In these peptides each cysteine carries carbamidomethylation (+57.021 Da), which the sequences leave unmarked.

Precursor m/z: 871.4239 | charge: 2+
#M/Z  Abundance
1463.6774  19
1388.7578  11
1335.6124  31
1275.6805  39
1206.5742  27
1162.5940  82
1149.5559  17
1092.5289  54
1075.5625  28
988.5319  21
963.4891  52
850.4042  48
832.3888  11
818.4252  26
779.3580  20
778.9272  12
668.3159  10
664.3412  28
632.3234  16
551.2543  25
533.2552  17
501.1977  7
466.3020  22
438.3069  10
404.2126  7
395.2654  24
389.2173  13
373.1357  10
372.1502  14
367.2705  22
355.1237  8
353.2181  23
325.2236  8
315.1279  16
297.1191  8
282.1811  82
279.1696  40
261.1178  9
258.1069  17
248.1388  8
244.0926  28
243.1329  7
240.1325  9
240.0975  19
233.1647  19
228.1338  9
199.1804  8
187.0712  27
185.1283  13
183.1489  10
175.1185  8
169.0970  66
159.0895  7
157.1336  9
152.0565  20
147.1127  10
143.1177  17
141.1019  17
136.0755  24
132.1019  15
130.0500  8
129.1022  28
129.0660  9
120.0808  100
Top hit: LGEHNIDALEGGEQFI - very strong
PTMs: none; Theoretical neutral mass: 1740.8319 Da; Bonds covered: 11 of 15; From protein: trypsin (Prss3b, Q9CPN9); Position in protein: 74-89; Protein's organism: Mus musculus; Cleavage: one end was not made by the enzyme; Order not fixed by the main ion series: L1-N5
Peaks accounted for:
* 120.0808 = immonium F
* 1092.5289 = b10
* 963.4891 = b9
* 850.4042 = b8
* 279.1696 = y2
* 1335.6124 = b13
* 244.0926 = int EGG
* 664.3412 = b6
* 1206.5742 = b12
* 551.2543 = b5
* 779.3580 = b7
* 1463.6774 = b14
* 143.1177 = a2
* 1149.5559 = b11
* 315.1279 = int GEQ
* 132.1019 = y1
* 372.1502 = int GGEQ
* 389.2173 = y3-H2O
* 832.3888 = b8-H2O
* 373.1357 = int EGGE
* 668.3159 = b13++
* 297.1191 = int GEQ-H2O

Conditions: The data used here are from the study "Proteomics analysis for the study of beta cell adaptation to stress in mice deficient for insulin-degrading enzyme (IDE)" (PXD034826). The sample analysed here came from Mus musculus. Conditions of this sample: strain: NOD; material: pancreatic islets. The protein sample was treated with trypsin for digestion. Data were collected on timsTOF. Fragment m/z values are singly charged equivalents where a charge could be assigned, and as recorded otherwise.